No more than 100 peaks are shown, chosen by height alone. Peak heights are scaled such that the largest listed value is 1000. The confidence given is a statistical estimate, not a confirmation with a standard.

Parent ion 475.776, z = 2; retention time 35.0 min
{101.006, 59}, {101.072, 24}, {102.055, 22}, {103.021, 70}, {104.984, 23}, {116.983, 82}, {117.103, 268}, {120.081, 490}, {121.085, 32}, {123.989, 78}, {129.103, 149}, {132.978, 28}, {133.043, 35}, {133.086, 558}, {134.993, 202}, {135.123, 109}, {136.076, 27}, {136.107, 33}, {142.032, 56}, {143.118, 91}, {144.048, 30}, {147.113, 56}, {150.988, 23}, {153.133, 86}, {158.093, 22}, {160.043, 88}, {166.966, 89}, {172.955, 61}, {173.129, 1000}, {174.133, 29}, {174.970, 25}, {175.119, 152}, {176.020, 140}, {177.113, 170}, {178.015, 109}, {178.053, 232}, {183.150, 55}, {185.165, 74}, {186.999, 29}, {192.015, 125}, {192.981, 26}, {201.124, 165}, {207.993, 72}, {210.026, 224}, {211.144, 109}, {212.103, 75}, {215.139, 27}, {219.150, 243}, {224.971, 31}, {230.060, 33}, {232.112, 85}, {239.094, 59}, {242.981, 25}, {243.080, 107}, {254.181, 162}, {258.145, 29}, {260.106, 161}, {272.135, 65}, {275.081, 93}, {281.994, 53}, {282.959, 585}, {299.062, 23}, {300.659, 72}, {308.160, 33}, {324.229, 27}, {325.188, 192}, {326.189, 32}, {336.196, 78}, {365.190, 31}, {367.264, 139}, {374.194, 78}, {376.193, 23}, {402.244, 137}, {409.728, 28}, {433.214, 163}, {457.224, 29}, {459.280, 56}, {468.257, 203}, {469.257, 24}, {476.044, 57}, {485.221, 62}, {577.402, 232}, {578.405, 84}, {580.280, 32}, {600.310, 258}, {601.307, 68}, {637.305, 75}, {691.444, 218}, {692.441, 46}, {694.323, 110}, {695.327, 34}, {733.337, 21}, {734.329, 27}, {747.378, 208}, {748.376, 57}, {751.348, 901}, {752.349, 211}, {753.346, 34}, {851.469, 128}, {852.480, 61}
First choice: VC[+57.0215]NPIITK[+6.0201], strong, 85%
Mods: carbamidomethylation on C2 and a heavy SILAC label on K8; Calculated monoisotopic mass: 949.5362 Da; Intensity explained: 13%; Protein match: Heat shock cognate 71 kDa protein (Hspa8, P63017); Order not shown by the fragments: P4-I5
Peak labels:
y1: 153.133
y2: 254.181
y3: 367.264
y5: 577.402
y6: 691.444
y7: 851.469
b2: 260.106
y1-H2O: 135.123
y1-NH3: 136.107
a2: 232.112
immonium C(cam): 133.043
y5 iso1: 578.405
y6 iso1: 692.441
y7 iso1: 852.480

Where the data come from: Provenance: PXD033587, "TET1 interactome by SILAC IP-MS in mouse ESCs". The sample is from Mus musculus. The sample: material: embryonic stem cells; silac mix: Tet1 FLAG IP (light) vs empty vector IP (heavy). Cleavage enzyme: trypsin. MS instrument: LTQ Orbitrap Velos | fragmentation: HCD.